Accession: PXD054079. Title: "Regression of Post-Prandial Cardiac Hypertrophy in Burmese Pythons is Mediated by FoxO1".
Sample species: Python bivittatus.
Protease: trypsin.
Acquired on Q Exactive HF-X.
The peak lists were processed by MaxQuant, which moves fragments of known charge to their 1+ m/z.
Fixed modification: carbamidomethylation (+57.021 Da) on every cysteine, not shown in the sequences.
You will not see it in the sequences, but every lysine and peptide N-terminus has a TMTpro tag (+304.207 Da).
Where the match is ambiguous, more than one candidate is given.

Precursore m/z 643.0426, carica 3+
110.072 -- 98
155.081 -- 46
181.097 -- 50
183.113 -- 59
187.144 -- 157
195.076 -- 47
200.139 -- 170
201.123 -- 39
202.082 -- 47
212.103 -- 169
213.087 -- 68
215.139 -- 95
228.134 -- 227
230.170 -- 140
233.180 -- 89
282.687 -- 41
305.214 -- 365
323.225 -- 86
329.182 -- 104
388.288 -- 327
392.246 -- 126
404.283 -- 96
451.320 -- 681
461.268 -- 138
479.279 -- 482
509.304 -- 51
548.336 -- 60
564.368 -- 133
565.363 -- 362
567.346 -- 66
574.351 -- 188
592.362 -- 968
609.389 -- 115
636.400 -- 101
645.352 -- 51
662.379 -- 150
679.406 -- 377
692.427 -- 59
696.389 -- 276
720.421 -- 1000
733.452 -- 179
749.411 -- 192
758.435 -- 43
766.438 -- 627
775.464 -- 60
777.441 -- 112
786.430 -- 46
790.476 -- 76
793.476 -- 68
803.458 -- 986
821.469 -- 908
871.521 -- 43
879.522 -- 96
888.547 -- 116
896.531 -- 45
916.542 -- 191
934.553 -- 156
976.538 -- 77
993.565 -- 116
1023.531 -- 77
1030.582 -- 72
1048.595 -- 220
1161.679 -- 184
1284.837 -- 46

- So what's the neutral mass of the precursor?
  The m/z less the proton mass (1.00728), all multiplied by 3, is 1926.106 Da.

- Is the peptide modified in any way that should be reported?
  No modifications to list.

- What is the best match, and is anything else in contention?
  1) SSLQTLNLSNNK (almost certain)

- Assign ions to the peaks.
  183.11 internal SL-H2O; 187.14 internal TL-CO; 200.14 internal LN-CO; 201.12 internal SL; 202.08 internal SN; 215.14 internal TL; 228.13 internal LN; 305.21 tag ion; 329.18 internal SLQ; 392.25 b1; 451.32 y1; 461.27 b2-H2O; 479.28 b2; 548.34 y2-NH3; 564.37 a3; 565.36 y2; 574.35 b3-H2O; 592.36 b3; 662.38 y3-NH3; 679.41 y3; 692.43 a4; 720.42 b4; 749.41 y4-NH3; 766.44 y4; 793.48 a5; 803.46 b5-H2O; 821.47 b5; 879.52 y5; 916.54 b6-H2O; 934.55 b6; 976.54 y6-NH3; 993.57 y6; 1030.58 b7-H2O; 1048.60 b7; 1161.68 b8